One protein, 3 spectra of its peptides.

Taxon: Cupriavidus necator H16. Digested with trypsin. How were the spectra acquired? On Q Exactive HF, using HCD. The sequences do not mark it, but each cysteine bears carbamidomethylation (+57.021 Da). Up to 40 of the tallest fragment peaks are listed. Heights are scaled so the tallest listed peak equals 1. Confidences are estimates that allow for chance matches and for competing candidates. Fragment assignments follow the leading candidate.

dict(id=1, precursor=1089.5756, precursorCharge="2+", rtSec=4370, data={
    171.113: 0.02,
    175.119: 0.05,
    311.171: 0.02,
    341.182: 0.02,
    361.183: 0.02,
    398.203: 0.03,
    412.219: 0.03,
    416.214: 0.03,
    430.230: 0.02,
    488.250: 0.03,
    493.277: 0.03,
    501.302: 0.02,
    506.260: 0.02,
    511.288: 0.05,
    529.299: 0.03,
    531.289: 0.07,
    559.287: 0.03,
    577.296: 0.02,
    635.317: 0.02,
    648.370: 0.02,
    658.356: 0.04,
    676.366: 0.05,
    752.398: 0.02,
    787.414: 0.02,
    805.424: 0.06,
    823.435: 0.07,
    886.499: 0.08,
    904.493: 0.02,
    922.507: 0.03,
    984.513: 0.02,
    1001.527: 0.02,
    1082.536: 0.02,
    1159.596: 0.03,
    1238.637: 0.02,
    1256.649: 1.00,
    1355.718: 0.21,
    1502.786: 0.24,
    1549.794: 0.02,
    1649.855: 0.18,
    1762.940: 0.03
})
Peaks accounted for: [(175.12, "y1"), (361.18, "y3"), (531.29, "y5"), (886.50, "y8"), (1001.53, "y9"), (1159.60, "y11"), (1256.65, "y12"), (1355.72, "y13"), (1502.79, "y14"), (1649.86, "y15"), (1762.94, "y16"), (171.11, "b2"), (416.21, "b5"), (529.30, "b6"), (676.37, "b7"), (823.44, "b8"), (922.51, "b9"), (1238.64, "y12-H2O"), (311.17, "b4-H2O"), (398.20, "b5-H2O"), (511.29, "b6-H2O"), (658.36, "b7-H2O"), (805.42, "b8-H2O"), (904.49, "b9-H2O"), (501.30, "a6"), (648.37, "a7")]
Peptide matches:
#1 AVTGSLFFVPSADLLEGLADR	0.99

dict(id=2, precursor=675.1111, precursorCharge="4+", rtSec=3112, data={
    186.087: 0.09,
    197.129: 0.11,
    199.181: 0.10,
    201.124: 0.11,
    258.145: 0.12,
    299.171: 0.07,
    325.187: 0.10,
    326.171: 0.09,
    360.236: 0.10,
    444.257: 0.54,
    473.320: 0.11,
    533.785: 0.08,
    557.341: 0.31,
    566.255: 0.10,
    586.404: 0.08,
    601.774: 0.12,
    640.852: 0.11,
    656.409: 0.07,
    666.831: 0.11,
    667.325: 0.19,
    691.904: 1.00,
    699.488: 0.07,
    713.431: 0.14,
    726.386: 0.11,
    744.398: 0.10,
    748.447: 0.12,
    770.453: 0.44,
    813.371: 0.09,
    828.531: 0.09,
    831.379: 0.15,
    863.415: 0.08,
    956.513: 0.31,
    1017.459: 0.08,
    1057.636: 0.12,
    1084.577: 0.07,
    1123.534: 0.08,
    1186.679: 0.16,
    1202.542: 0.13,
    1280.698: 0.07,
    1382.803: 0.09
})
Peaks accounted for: [(360.24, "y3"), (473.32, "y4"), (586.40, "y5"), (699.49, "y6"), (828.53, "y7"), (1057.64, "y9"), (1186.68, "y10"), (1382.80, "y12"), (691.90, "y12²⁺"), (748.45, "y13²⁺"), (831.38, "b7"), (1017.46, "b8"), (566.26, "b9²⁺"), (1202.54, "b10"), (601.77, "b10²⁺"), (813.37, "b7-H2O"), (186.09, "int(NA)"), (197.13, "int(PV)"), (299.17, "int(NAL)"), (326.17, "int(PVE)")]
Peptide matches:
#1 YLHNMTAWNALPVETQELIIGRK	0.99
Probable second peptide in the scan: TVGIMLEPVQGEGGVIPATR, 3+, precursor 675.37. Ions: b2 201.12, b3 258.15, y4 444.26, y5 557.34, y6 656.41, y7 713.43, b7 744.40, y8 770.45, y10 956.51, y11 1084.58, y13 1280.70

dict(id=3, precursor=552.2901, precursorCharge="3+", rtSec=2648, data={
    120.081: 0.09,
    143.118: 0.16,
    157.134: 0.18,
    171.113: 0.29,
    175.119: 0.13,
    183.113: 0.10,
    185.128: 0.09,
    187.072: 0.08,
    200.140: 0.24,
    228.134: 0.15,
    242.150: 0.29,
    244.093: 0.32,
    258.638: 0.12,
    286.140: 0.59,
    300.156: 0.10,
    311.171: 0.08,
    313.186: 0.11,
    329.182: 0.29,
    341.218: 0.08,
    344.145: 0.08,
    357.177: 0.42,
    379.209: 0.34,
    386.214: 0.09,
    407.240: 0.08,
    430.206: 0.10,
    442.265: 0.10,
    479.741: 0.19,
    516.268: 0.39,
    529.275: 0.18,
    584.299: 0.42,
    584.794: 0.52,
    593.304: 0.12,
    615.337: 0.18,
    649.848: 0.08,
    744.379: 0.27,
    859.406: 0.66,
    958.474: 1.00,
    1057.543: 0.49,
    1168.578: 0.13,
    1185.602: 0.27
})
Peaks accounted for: [(175.12, "y1"), (379.21, "y3"), (516.27, "y4"), (258.64, "y4²⁺"), (615.34, "y5"), (744.38, "y6"), (859.41, "y7"), (430.21, "y7²⁺"), (958.47, "y8"), (479.74, "y8²⁺"), (1057.54, "y9"), (529.28, "y9²⁺"), (1185.60, "y10"), (593.30, "y10²⁺"), (649.85, "y11²⁺"), (171.11, "b2"), (286.14, "b3"), (357.18, "b4"), (1168.58, "y10-NH3"), (584.30, "y10-H2O²⁺"), (584.79, "y10-NH3²⁺"), (143.12, "a2"), (329.18, "a4"), (157.13, "int(AI-CO)"), (185.13, "int(AI)"), (187.07, "int(DA)"), (200.14, "int(QV-CO)"), (228.13, "int(QV)"), (242.15, "int(IQ)"), (244.09, "int(GDA)"), (300.16, "int(DAI)"), (313.19, "int(AIQ)"), (341.22, "int(IQV)"), (344.15, "int(VDE)"), (120.08, "imm. F")]
Peptide matches:
#1 LGDAIQVVDEVHGFR	0.99

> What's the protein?
Dyp-type peroxidase (H16_B0946, Q0K2N7).

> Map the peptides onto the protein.
LGDAIQVVDEVHGFR (125-139), YLHNMTAWNALPVETQELIIGRK (185-207), AVTGSLFFVPSADLLEGLADR (293-313).

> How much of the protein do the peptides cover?
The peptides cover 59 of the 318 residues, i.e. 19%.